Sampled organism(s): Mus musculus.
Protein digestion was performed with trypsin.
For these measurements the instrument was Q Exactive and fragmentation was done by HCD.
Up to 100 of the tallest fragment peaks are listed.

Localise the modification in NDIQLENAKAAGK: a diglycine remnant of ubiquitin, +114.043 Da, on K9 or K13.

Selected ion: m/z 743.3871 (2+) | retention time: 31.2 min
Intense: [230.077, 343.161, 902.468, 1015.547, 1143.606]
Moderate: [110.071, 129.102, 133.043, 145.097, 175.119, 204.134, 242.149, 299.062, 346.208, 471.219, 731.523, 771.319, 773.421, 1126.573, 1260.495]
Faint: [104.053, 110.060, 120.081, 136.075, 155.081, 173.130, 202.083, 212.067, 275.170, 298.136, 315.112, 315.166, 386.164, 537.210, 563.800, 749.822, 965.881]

Assigned site K9: NDIQLENAK[GG]AAGK. y2 at 204.134, y3 at 275.170 and y4 at 346.208: consistent with K9, not with K13.

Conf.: 99%
Labelled peaks:
y2: 204.134
y3: 275.170
y4: 346.208
y7: 773.421
y8: 902.468
y9: 1015.547
y10: 1143.606
b2: 230.077
b3: 343.161
b4: 471.219
y1-H2O: 129.102
y10-NH3: 1126.573
y10-NH3++: 563.800
b2-H2O: 212.067
a2: 202.083
a3: 315.166
internal IQ: 242.149